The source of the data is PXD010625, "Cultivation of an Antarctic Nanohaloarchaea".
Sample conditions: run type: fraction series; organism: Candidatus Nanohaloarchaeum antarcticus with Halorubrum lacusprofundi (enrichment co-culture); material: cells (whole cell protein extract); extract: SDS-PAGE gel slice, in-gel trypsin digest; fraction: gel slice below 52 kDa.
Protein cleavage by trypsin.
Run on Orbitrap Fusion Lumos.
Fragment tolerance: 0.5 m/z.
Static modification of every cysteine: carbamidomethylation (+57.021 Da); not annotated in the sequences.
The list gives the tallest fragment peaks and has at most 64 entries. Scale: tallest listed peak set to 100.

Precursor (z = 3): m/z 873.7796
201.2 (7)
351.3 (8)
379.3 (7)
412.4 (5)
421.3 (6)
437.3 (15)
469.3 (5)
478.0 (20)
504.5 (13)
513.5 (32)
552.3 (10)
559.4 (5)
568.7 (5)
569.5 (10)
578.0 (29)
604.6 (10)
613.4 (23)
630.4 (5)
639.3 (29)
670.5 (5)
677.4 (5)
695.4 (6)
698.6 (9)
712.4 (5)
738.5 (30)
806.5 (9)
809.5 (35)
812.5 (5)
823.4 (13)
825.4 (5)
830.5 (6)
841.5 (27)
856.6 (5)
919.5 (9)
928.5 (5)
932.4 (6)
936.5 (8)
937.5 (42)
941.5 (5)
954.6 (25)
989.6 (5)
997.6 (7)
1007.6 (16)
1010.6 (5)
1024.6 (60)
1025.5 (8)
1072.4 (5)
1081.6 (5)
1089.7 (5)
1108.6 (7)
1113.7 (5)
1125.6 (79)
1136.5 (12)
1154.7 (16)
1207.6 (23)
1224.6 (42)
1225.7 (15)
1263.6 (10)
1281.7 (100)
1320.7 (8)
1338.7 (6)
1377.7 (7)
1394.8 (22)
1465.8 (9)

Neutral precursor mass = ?
With 1.00728 as the proton mass, (m/z − 1.00728) × 3 = 2618.317 Da.

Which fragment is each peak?
- 379.3: b4-NH3
- 437.3: y3
- 469.3: y8^2
- 478.0: b9^2
- 552.3: y4
- 578.0: b11^2
- 604.6: b12-H2O^2
- 613.4: b12^2
- 639.3: y5
- 695.4: b7-NH3
- 698.6: b14^2
- 712.4: b7
- 738.5: y6
- 809.5: y7
- 823.4: b8-H2O
- 841.5: b8
- 919.5: y8-H2O
- 936.5: b9-H2O
- 937.5: y8
- 941.5: b19^2
- 954.6: b9 or y18^2
- 997.6: a10
- 1007.6: b10-H2O or y9-NH3
- 1024.6: y9
- 1108.6: y10-NH3
- 1125.6: y10
- 1136.5: b11-H2O
- 1154.7: b11
- 1207.6: y11-NH3 or b12-H2O
- 1224.6: y11
- 1281.7: y12
- 1320.7: b13-H2O
- 1338.7: b13
- 1394.8: y13
- 1465.8: y14

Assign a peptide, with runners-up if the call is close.
QPAVSQTEIAEAIGVTSQAVSDYVR, 0.99

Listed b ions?
b7, b8, b9, b11, b12, b13, b14 and b19.

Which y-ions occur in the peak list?
y3, y4, y5, y6, y7, y8, y9, y10, y11, y12, y13 and y14.

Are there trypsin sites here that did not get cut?
No missed cleavages.

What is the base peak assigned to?
The signal at m/z 1281.7 is annotated y12: the last 12 residues (GVTSQAVSDYVR), charge 1+.